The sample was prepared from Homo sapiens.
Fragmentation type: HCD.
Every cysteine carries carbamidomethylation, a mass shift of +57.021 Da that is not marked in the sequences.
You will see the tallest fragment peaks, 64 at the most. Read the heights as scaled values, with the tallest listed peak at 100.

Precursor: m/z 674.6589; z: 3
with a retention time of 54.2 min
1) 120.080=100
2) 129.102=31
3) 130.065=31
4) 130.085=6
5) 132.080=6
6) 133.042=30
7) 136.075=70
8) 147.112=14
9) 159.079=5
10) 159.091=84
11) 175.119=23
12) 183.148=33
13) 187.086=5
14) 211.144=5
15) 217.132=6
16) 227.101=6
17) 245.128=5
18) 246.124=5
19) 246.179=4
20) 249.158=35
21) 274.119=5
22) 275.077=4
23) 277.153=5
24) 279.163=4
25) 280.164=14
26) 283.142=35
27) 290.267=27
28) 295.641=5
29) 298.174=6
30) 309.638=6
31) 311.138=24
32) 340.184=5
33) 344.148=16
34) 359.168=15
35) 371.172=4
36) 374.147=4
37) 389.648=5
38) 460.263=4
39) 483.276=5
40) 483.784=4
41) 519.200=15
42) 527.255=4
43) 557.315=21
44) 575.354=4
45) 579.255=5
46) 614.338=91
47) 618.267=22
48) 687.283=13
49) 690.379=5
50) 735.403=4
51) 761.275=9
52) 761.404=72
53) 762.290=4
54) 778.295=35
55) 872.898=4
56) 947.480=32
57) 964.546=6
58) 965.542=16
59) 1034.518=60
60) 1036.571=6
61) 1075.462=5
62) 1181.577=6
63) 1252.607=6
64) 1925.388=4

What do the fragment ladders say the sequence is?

Neutral mass 2020.955 Da (precursor m/z 674.6589, 3+).

y ions, from the C-terminus, starting at water plus a proton (19.018):
y1 175.119: +156.101 = R
y3 460.263: +285.144 = a gap that may be E + R, or V + W (this step gives no order)
y4 557.315: +97.052 = P
y5 614.338: +57.023 = G
y6 761.404: +147.066 = F
y7 947.480: +186.076 = W
y8 1034.518: +87.038 = S
Step from the final y ion to the whole peptide (MH+): 987.44 = an unresolved gap

Start at 1.007 (a proton) and follow the b series from the N-terminus:
b2 245.128: +244.121 = a gap that may be F + P, or L/I + M (this step gives no order)
b3 359.168: +114.040 = N
b4 519.200: +160.032 = C(+57.02)
b5 618.267: +99.067 = V
b6 778.295: +160.028 = C(+57.02)
b? 1075.462: +297.167 = an unresolved gap

The complement of y 1034.518 lies 210.16 from b 778.295: a gap that may be L/I + P (this step gives no order)

Sequence with mass gaps: (244.121 Da)NCVC(210.16 Da)SWFGP(285.144 Da)R.

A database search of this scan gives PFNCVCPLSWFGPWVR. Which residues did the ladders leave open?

Gap 244.121 -> PF (244.121)
Gap 210.16 -> PL (210.137)
Gap 285.144 -> WV (285.148)
Whole peptide: calculated 2020.944 Da, measured 2020.955.

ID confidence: 99%
Fragment annotation: imm. F 120.080, imm. C(cam) 133.042, imm. W 159.091, y(1) 175.119, int PL-CO 183.148, int PL 211.144, a(2) 217.132, b(2) 245.128, int SW-CO 246.124, int SW 274.119, int NC 275.077, y(4)++ 279.163, int PLS-H2O 280.164, int PLS 298.174, b(3) 359.168, int CPL 371.172, int NCV 374.147, y(3) 460.263, b(4) 519.200, y(4) 557.315, y(5) 614.338, b(5) 618.267, b(6)-NH3 761.275, y(6) 761.404, b(6) 778.295, y(7) 947.480, y(8) 1034.518, b(9) 1075.462